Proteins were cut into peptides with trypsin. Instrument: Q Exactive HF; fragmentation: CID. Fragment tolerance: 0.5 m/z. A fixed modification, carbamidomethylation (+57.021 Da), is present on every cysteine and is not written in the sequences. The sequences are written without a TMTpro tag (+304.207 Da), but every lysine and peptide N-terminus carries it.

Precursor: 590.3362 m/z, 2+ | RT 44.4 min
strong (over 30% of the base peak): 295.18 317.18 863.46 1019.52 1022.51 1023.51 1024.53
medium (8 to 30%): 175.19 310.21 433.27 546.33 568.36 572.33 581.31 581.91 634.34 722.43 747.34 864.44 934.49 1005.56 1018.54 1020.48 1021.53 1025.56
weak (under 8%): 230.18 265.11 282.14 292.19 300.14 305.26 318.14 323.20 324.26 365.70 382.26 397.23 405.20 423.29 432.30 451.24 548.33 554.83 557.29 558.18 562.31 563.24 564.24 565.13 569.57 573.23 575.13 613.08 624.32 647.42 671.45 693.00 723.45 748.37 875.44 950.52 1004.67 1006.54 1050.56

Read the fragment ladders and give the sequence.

The neutral mass of the precursor (m/z 590.3362, 2+) is 1178.658 Da.

With water plus a proton (19.018) as the starting point, the y ladder from the C-terminus reads:
y1 175.19: +156.17 = R
y3 317.18: +141.99 = a mass that would fit A + A
y4 432.30: +115.12 = D
y6 634.34: +202.04 = maybe A + M, or D + S, or T + T; order not shown
y7 747.34: +113.00 = L/I
Final y -> MH+: 432.33 = Q with the terminal +304.21

b ladder (N-terminus first), start = proton (1.007):
b1 433.27: +432.26 = Q with the terminal +304.21
b2 546.33: +113.06 = L/I
b3 647.42: +101.09 = T
b5 863.46: +216.04 = maybe D + T, or E + S; order not shown
b6 934.49: +71.03 = A
b7 1005.56: +71.07 = A
(MH+ - H2O) less the final b ion: 156.09 = R

From b 647.42, y 432.30 and the neutral mass: 100.95 = T

QLTTDAAR, calculated mass 1178.658 Da, is the peptide that was matched. Telling L from I takes more than these masses.

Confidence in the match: high
Peak assignments:
175.19 → y1
300.14 → y3-NH3
317.18 → y3
405.20 → a1
432.30 → y4
433.27 → b1
546.33 → b2
581.31 → parent-H2O++
634.34 → y6
647.42 → b3
747.34 → y7
863.46 → b5
864.44 → b5 13C
934.49 → b6
1005.56 → b7
1006.54 → b7 13C